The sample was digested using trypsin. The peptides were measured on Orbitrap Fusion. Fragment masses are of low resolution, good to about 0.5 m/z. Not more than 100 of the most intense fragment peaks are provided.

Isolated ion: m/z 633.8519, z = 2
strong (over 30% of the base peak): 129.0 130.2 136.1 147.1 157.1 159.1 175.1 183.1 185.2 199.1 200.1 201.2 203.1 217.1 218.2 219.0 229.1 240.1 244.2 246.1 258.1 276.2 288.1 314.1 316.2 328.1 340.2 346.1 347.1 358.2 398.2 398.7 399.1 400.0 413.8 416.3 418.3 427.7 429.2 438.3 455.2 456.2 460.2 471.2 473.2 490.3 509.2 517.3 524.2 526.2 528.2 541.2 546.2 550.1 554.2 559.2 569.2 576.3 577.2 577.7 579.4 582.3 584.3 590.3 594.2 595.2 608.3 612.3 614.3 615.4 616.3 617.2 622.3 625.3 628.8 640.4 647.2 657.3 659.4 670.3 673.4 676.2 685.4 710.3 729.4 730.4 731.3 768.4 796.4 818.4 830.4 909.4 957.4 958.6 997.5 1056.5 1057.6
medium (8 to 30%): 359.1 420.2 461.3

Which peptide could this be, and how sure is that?
IPFLHINQER
How sure: 99%
Not ruled out: n/a

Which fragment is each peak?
{"157.1": "y1-H2O", "175.1": "y1", "183.1": "a2", "340.2": "b3-H2O", "358.2": "b3", "471.2": "b4", "546.2": "y4", "608.3": "b5", "659.4": "y5", "796.4": "y6", "909.4": "y7", "1056.5": "y8", "1057.6": "y8 M+1"}

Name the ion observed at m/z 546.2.
m/z 546.2 is labelled y4, which refers to the last 4 residues (NQER), charge 1+.

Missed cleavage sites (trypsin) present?
There are none.